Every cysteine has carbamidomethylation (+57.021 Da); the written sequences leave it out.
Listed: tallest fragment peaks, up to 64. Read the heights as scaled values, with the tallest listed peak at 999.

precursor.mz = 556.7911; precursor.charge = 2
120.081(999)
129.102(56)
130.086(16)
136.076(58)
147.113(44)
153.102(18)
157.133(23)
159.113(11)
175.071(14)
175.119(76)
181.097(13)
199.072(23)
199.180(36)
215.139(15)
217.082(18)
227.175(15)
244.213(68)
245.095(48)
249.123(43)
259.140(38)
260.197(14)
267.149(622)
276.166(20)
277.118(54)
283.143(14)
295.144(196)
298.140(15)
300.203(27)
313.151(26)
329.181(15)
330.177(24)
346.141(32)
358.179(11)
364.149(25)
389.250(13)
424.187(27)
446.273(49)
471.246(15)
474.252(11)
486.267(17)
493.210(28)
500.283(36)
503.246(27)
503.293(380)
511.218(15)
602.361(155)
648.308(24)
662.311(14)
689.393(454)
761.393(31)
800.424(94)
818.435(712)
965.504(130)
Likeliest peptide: FFESVGGITR
Posterior probability: 0.99
Intensity explained: 86%
Bonds covered: 9 of 9
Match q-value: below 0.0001
Protein: Alcohol dehydrogenase, putative (EHI_125950, C4LVY0)
Taxon: Entamoeba histolytica
Neutral mass: 1111.568 Da
Residues whose order the peaks leave open: none
Annotation:
120.081(999) (immonium F)
129.102(56) (?)
130.086(16) (?)
136.076(58) (?)
147.113(44) (?)
153.102(18) (?)
157.133(23) (?)
159.113(11) (?)
175.071(14) (?)
175.119(76) (y1)
181.097(13) (?)
199.072(23) (int. ES-H2O)
199.180(36) (?)
215.139(15) (int. IT)
217.082(18) (int. ES)
227.175(15) (?)
244.213(68) (?)
245.095(48) (?)
249.123(43) (int. FE-CO)
259.140(38) (y2-NH3)
260.197(14) (?)
267.149(622) (a2)
276.166(20) (y2)
277.118(54) (int. FE)
283.143(14) (?)
295.144(196) (b2)
298.140(15) (?)
300.203(27) (?)
313.151(26) (?)
329.181(15) (int. GGIT)
330.177(24) (?)
346.141(32) (int. FES-H2O)
358.179(11) (?)
364.149(25) (int. FES)
389.250(13) (y3)
424.187(27) (b3)
446.273(49) (y4)
471.246(15) (?)
474.252(11) (y9-H2O²⁺)
486.267(17) (y5-NH3)
493.210(28) (b4-H2O)
500.283(36) (?)
503.246(27) (?)
503.293(380) (y5)
511.218(15) (b4)
602.361(155) (y6)
648.308(24) (?)
662.311(14) (?)
689.393(454) (y7)
761.393(31) (?)
800.424(94) (y8-H2O)
818.435(712) (y8)
965.504(130) (y9)

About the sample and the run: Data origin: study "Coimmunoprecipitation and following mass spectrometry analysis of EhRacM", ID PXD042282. The sample comes from Entamoeba histolytica HM-1:IMSS. Experimental condition: strain: HM-1:IMSS; material: trophozoites; genotype: empty vector (pEhEx-HA mock); treatment: DSP crosslinking; medium: BIS medium; extract: anti-HA co-immunoprecipitation eluate. The digest was prepared with trypsin. Measured on Orbitrap Fusion Lumos.